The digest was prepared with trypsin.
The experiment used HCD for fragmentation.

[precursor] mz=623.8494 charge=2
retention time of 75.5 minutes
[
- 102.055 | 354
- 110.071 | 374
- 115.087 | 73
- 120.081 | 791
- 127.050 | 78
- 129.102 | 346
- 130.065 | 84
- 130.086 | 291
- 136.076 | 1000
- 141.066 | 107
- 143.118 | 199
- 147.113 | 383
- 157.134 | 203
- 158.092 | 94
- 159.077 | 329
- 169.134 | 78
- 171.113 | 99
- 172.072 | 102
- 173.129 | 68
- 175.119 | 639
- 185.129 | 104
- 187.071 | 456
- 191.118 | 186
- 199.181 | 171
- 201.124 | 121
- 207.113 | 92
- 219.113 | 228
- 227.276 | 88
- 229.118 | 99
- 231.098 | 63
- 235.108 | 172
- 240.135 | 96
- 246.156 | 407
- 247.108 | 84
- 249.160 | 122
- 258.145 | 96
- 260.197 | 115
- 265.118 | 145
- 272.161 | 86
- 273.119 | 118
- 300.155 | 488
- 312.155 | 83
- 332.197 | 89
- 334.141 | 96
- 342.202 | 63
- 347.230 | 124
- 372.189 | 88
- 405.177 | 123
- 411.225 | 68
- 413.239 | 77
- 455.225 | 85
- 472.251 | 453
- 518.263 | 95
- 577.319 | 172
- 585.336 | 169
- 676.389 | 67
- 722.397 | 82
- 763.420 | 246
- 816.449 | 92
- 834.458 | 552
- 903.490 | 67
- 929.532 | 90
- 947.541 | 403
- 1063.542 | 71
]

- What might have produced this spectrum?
  DAIIASVTESLK
Certainty: confident

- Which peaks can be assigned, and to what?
  - imm(E), 102.06
- y1-18, 129.10
- y1-17, 130.09
- y1, 147.11
- a2, 159.08
- b2, 187.07
- internal ASV-18, 240.14
- internal ASV, 258.15
- y2, 260.20
- a3, 272.16
- b3, 300.16
- y3, 347.23
- b4, 413.24
- y5, 577.32
- y6, 676.39
- y7, 763.42
- y8-18, 816.45
- y8, 834.46
- y9-18, 929.53
- y9, 947.54

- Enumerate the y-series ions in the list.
  y1, y2, y3, y5, y6, y7, y8 and y9.

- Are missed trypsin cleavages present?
  It has none.